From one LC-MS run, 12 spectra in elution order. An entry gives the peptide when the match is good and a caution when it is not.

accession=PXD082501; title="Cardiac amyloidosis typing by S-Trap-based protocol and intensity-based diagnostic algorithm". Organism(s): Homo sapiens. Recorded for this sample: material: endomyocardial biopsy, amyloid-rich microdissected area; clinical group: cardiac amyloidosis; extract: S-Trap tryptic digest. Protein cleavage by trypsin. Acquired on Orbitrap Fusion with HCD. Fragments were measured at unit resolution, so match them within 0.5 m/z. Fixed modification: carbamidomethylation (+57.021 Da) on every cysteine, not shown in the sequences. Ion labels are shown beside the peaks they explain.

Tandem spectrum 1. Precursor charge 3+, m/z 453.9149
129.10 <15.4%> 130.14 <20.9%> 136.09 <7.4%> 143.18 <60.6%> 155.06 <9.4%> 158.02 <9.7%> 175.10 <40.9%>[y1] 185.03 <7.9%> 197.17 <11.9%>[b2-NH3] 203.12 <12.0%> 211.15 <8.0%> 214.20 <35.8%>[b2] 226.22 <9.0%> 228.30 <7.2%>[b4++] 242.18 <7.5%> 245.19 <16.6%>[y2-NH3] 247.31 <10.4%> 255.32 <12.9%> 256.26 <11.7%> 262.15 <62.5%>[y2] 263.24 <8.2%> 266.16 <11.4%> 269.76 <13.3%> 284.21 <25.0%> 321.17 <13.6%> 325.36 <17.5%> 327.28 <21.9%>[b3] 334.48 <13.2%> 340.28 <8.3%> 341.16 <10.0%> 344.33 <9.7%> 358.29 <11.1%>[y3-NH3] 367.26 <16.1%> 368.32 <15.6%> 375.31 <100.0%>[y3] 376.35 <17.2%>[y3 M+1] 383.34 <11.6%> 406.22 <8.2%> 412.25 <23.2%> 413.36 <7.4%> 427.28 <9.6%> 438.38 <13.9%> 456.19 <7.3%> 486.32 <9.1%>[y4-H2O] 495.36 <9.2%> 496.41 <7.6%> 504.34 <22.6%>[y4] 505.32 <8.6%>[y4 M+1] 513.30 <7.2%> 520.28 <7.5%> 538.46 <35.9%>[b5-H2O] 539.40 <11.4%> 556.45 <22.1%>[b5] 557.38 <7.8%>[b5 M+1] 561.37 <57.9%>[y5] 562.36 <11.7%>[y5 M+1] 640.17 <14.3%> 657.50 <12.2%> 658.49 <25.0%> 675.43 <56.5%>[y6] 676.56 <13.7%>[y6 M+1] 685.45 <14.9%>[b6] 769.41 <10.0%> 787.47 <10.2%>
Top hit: AK[Methyl]LQTENGELSR
Confidence: 85%
Alternative assignments: something unlisted, probability 15%

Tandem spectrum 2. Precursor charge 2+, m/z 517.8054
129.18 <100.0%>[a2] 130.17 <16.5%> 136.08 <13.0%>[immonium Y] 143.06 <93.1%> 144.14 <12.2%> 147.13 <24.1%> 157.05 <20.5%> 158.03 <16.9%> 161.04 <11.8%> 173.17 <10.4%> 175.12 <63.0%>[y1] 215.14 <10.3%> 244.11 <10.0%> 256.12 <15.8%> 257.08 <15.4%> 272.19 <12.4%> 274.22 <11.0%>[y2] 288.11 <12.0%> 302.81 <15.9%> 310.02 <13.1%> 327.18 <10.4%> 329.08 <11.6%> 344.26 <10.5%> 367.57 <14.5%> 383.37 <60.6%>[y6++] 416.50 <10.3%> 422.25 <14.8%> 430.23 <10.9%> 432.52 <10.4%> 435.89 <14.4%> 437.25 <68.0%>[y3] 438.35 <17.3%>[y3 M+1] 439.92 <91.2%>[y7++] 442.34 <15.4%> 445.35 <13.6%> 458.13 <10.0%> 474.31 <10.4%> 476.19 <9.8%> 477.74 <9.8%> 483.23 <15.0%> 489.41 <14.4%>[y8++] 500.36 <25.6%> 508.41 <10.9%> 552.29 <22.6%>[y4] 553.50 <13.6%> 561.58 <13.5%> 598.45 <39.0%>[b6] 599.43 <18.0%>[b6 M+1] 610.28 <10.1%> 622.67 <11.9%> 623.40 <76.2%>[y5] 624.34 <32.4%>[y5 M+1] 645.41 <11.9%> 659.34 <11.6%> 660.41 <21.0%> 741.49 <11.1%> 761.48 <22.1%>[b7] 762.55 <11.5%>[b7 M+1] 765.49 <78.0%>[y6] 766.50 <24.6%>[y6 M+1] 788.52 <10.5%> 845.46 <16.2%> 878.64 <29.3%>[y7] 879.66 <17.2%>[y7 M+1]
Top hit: GVLK[Methyl]ADYVR
Confidence: 90%
Alternative assignments: none in contention

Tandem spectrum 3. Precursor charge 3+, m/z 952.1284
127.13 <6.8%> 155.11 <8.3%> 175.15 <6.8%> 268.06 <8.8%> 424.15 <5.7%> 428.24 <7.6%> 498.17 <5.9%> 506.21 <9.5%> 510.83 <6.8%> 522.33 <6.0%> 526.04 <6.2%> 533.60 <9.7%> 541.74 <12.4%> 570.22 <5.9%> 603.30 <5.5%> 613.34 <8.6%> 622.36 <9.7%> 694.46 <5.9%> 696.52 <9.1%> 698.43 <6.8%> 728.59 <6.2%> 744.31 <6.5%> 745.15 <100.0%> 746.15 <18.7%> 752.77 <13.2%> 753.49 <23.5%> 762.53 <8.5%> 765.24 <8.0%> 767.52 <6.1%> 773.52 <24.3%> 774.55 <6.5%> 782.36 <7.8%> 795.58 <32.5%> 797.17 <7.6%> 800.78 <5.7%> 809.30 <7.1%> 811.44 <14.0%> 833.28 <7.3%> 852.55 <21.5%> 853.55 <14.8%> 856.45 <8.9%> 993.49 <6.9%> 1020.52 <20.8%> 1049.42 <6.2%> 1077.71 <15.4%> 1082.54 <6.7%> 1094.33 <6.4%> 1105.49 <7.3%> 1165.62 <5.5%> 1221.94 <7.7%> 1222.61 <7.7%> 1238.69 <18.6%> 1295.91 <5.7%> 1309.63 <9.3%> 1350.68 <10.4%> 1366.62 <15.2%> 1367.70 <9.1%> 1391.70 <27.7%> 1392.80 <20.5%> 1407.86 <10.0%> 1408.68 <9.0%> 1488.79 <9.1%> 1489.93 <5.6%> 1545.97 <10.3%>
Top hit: no confident match

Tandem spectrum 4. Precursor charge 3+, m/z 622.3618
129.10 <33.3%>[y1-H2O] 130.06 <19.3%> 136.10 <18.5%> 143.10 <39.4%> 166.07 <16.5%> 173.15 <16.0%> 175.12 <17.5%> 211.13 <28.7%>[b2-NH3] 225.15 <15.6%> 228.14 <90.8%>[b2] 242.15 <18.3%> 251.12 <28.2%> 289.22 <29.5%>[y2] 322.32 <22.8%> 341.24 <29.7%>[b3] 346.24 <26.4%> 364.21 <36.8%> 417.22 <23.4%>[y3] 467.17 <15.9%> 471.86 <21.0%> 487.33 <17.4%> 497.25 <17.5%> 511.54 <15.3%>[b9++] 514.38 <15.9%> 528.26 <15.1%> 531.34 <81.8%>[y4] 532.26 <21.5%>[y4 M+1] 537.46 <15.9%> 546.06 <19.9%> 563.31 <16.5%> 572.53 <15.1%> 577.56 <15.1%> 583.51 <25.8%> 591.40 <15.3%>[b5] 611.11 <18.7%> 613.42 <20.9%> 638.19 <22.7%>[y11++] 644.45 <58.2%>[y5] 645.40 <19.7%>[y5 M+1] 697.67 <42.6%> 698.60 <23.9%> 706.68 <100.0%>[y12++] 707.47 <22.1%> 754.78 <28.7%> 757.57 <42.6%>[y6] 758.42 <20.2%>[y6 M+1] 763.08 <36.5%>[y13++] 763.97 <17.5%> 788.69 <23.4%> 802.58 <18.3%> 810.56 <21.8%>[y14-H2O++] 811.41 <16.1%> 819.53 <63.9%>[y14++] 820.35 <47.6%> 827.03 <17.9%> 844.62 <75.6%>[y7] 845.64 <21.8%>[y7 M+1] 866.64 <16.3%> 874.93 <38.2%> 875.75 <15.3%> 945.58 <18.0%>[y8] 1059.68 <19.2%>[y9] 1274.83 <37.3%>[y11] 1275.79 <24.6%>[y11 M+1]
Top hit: VQLLHSQNTSLINQK[Methyl]K
Confidence: 85%
Alternative assignments: something unlisted, probability 15%

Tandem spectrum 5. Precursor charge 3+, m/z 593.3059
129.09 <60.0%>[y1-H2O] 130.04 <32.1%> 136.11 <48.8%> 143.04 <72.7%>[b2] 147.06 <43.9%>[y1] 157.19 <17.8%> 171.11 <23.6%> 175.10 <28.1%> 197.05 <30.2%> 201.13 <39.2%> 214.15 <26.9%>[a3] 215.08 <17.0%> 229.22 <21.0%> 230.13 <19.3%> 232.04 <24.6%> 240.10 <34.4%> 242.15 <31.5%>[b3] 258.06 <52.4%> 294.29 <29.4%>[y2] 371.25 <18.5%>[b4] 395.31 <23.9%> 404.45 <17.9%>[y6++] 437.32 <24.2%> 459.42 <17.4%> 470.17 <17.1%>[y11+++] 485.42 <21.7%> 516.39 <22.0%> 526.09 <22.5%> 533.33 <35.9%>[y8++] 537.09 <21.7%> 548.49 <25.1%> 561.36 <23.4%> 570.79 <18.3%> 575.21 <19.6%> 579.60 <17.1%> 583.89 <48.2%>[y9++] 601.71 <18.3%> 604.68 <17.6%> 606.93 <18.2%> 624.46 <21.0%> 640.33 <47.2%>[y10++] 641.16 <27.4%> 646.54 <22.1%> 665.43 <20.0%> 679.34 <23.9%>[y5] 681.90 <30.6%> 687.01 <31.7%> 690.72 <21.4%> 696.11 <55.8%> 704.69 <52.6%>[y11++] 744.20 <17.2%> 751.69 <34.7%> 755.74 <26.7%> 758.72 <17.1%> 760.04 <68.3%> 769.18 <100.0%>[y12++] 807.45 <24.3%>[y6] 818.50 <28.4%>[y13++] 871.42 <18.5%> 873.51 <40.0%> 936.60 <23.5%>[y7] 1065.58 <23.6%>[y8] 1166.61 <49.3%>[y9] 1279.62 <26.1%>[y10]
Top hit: AAVEQLTEEQK[Methyl]NEFK
Confidence: 80%
Alternative assignments: AAVEQLTEEQKNE[Methyl]FK, probability 10%

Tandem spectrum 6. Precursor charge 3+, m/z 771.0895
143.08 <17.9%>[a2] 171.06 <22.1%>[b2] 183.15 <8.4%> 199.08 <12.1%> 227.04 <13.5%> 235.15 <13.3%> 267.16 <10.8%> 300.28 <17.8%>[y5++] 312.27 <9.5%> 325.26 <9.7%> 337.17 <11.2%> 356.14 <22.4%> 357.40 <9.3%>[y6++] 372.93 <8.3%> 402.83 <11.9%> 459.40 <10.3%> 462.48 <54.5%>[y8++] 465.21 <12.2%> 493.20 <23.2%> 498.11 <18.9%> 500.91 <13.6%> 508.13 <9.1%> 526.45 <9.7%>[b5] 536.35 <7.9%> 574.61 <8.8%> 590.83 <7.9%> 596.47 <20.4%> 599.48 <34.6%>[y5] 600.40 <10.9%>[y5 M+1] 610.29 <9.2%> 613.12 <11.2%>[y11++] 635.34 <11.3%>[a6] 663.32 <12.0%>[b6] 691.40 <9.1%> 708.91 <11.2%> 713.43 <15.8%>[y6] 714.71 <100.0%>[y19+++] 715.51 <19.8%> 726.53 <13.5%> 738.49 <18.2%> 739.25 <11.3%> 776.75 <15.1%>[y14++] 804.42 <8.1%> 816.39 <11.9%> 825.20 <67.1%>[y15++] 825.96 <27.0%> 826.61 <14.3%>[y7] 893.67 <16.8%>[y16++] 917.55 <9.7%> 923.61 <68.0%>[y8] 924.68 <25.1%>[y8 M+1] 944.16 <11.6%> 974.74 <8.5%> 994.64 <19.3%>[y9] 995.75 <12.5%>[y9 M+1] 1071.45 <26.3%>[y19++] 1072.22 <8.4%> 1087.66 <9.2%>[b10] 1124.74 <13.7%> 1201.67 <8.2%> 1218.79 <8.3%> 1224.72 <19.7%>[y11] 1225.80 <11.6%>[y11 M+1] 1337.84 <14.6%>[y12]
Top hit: VAPEEHPTLLTEAPLNPK[Methyl]ANR
Confidence: 80%
Alternative assignments: something unlisted, probability 20%

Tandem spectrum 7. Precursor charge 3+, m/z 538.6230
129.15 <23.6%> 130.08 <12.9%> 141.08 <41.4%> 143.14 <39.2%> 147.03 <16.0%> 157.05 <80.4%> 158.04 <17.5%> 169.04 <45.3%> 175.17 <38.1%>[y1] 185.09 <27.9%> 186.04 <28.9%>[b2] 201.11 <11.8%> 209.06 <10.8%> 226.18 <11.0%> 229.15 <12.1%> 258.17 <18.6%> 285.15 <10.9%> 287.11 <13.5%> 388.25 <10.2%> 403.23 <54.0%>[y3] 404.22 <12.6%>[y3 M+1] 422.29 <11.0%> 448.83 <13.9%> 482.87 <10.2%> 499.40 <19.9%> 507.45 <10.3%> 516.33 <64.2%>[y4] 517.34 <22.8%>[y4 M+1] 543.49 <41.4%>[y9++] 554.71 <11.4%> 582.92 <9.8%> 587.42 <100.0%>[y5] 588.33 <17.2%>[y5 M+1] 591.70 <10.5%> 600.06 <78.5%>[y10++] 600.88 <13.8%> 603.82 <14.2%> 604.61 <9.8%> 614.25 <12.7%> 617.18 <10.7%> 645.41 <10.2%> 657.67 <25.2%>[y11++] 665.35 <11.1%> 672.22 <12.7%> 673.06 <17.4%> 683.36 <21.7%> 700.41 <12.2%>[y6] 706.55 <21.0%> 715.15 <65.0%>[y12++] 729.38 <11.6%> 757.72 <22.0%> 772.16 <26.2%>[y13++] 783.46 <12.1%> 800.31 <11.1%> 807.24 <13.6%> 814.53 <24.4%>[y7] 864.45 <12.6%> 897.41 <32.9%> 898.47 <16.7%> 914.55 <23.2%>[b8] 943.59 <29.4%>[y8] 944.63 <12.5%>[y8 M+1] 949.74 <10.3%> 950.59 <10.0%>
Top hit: ANDDLK[Methyl]ENIAIVER
Confidence: 85%
Alternative assignments: something unlisted, probability 15%

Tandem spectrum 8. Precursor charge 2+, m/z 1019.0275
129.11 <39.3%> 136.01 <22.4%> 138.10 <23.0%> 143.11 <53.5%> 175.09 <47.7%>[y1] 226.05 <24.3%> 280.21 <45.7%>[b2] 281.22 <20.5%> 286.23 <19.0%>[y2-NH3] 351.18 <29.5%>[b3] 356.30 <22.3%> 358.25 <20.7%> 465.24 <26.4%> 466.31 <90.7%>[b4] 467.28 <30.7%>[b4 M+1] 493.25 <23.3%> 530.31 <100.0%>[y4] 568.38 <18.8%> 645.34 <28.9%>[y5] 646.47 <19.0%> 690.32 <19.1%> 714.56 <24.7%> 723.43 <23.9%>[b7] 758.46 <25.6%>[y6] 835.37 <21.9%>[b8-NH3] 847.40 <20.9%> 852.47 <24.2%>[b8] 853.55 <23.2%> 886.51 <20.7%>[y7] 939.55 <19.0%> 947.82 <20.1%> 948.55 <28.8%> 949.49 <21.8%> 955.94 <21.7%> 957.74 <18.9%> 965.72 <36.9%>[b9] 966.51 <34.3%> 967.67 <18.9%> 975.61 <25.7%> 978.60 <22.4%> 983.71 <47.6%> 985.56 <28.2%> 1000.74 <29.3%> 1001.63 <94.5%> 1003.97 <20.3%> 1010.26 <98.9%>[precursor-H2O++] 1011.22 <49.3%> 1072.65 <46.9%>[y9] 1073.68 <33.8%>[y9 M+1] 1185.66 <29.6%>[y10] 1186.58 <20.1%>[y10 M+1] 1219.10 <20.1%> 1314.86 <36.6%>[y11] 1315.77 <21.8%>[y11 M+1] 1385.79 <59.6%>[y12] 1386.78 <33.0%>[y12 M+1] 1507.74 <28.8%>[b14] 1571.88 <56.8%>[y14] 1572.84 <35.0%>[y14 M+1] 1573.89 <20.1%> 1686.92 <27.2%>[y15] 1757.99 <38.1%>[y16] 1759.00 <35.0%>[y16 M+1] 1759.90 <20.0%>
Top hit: K[Methyl]HADSVAELGEQIDNLQR
Confidence: 90%
Alternative assignments: none in contention

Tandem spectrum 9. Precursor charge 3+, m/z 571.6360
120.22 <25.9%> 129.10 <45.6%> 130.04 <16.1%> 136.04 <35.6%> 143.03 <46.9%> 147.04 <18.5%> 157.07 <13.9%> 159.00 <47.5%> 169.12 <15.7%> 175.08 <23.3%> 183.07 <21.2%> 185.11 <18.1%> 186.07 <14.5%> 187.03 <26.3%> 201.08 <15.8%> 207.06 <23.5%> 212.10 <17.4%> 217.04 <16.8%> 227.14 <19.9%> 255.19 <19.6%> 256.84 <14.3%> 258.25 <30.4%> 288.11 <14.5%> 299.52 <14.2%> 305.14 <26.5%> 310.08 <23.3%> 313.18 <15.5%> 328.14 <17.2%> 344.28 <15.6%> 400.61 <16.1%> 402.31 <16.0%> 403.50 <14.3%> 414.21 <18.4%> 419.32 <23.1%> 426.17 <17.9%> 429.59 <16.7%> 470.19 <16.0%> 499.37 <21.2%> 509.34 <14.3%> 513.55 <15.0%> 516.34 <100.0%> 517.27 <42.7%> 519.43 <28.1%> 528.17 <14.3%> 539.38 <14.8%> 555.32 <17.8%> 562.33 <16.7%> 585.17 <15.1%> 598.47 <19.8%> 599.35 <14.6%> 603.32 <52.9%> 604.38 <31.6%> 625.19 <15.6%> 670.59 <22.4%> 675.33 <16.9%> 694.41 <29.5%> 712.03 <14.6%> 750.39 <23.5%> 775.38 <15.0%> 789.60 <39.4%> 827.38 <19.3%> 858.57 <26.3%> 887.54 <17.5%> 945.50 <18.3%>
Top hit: unknown

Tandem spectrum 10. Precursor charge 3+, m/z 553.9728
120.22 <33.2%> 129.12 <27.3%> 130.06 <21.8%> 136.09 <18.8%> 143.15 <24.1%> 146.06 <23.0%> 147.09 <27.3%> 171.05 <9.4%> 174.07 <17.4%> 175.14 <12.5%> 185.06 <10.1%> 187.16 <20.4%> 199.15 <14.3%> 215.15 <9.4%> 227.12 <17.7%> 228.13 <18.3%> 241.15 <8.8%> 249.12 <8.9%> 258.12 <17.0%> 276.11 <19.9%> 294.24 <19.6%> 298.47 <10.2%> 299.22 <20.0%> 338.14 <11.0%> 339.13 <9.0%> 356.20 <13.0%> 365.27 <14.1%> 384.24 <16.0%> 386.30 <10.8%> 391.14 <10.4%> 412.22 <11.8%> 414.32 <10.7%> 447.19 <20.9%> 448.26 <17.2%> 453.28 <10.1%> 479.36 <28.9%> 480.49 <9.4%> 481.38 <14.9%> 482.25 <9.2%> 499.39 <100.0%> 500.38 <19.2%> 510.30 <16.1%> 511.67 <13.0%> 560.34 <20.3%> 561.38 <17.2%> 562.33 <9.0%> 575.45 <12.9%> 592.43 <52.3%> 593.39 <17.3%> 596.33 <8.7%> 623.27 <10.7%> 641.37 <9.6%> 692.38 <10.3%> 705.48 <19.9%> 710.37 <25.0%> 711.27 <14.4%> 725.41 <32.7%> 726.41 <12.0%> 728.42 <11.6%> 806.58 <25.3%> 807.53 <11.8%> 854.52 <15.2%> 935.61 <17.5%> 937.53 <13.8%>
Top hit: unassigned

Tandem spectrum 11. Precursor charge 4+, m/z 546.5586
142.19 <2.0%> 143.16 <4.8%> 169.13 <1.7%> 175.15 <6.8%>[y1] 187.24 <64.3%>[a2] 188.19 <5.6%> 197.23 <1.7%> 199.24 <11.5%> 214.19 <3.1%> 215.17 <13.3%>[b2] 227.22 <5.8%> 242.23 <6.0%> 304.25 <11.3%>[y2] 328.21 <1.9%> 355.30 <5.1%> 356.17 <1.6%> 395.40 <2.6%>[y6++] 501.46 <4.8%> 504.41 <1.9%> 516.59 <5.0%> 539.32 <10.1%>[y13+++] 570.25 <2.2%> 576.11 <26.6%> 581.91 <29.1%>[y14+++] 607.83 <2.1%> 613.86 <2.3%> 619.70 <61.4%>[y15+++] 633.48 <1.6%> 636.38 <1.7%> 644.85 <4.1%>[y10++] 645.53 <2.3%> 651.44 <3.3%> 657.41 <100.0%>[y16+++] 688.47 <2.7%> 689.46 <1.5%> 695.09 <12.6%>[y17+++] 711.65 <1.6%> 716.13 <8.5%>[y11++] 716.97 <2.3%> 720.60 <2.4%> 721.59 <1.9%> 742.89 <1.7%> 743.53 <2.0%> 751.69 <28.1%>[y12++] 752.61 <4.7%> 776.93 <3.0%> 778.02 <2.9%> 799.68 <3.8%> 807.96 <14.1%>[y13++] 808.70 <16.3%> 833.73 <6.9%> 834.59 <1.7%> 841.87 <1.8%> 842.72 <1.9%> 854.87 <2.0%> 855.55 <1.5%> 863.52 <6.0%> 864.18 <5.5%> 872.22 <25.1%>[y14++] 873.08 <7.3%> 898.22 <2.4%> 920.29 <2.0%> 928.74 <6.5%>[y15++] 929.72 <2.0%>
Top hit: TLLLQIAK[Methyl]QELEREAEER
Confidence: 85%
Alternative assignments: something unlisted, probability 15%

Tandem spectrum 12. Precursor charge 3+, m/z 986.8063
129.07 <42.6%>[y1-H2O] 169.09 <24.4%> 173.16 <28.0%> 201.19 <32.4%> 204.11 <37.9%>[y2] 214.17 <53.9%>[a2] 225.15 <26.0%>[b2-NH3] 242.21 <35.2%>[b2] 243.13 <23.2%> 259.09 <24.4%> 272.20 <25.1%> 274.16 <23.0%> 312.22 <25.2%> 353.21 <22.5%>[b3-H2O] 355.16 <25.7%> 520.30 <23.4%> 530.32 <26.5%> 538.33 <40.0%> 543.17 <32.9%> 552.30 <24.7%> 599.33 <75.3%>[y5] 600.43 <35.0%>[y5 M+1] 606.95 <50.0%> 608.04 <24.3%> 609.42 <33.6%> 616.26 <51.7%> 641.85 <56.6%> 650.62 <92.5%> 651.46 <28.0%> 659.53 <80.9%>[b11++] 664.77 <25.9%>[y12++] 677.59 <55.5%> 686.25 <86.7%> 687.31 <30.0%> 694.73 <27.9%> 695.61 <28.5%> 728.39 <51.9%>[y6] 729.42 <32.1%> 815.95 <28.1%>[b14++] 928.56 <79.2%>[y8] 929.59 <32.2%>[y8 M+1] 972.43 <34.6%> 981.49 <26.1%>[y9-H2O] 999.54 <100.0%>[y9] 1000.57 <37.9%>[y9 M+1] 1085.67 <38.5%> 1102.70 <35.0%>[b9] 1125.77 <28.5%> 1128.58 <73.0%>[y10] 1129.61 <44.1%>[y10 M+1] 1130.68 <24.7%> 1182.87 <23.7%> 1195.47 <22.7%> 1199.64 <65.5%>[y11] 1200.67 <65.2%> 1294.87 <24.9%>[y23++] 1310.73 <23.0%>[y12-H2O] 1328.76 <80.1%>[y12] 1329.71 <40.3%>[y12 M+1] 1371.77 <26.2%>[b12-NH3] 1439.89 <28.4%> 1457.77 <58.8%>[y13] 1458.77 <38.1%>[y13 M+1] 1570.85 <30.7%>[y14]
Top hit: QLEAEK[Methyl]M[Oxidation]ELQSALEEAEASLEHEEGK
Confidence: 60%
Alternative assignments: QLEAEKM[Oxidation]E[Methyl]LQSALEEAEASLEHEEGK, probability 20%; QLEAE[Methyl]KM[Oxidation]ELQSALEEAEASLEHEEGK, probability 10%